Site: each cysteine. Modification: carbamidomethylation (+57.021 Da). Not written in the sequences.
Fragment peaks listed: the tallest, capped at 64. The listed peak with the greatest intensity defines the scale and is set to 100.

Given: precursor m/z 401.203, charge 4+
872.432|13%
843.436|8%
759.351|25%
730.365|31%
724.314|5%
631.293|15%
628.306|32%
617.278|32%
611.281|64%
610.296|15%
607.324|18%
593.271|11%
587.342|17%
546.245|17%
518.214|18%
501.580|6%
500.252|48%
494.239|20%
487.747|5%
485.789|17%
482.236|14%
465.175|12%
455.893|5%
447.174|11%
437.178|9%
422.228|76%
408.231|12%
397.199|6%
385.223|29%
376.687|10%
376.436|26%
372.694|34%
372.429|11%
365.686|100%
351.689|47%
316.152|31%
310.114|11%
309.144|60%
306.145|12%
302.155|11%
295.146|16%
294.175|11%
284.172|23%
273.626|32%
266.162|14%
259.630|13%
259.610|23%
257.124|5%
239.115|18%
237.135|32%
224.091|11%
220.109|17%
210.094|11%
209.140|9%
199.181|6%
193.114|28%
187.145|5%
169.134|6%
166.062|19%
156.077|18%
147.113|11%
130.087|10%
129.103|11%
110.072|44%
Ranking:
- VHN(+0.98)GHALLMQDTHK - 0.99
Calculated mass: 1600.7780 Da; Source protein: Bifunctional 3'-phosphoadenosine 5'-phosphosulfate synthase 1 (PAPSS1, O43252); Location: 424-437; Neutral mass: 1600.783 Da
Peak labels:
872.432|13% "y7"
843.436|8% "n/a"
759.351|25% "y6"
730.365|31% "b7"
724.314|5% "n/a"
631.293|15% "n/a"
628.306|32% "y5"
617.278|32% "b6"
611.281|64% "y5-NH3"
610.296|15% "y5-H2O"
607.324|18% "n/a"
593.271|11% "n/a"
587.342|17% "n/a"
546.245|17% "b5"
518.214|18% "n/a"
501.580|6% "y13+++"
500.252|48% "y4"
494.239|20% "n/a"
487.747|5% "b9++"
485.789|17% "n/a"
482.236|14% "y4-H2O"
465.175|12% "n/a"
455.893|5% "y12+++"
447.174|11% "HN(+0.98)GH internal"
437.178|9% "n/a"
422.228|76% "b8++"
408.231|12% "n/a"
397.199|6% "n/a"
385.223|29% "y3"
376.687|10% "y13++++ isotope"
376.436|26% "y13++++"
372.694|34% "n/a"
372.429|11% "n/a"
365.686|100% "b7++"
351.689|47% "n/a"
316.152|31% "n/a"
310.114|11% "HN(+0.98)G internal"
309.144|60% "b6++"
306.145|12% "y5-NH3++"
302.155|11% "n/a"
295.146|16% "n/a"
294.175|11% "n/a"
284.172|23% "y2"
273.626|32% "b5++"
266.162|14% "y2-H2O"
259.630|13% "n/a"
259.610|23% "n/a"
257.124|5% "n/a"
239.115|18% "TH internal"
237.135|32% "b2"
224.091|11% "n/a"
220.109|17% "n/a"
210.094|11% "n/a"
209.140|9% "a2"
199.181|6% "n/a"
193.114|28% "y3++"
187.145|5% "n/a"
169.134|6% "n/a"
166.062|19% "n/a"
156.077|18% "n/a"
147.113|11% "y1"
130.087|10% "y1-NH3"
129.103|11% "y1-H2O"
110.072|44% "immonium H"

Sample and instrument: Sampled organism(s): Homo sapiens. Tandem mass spectra were obtained by HCD.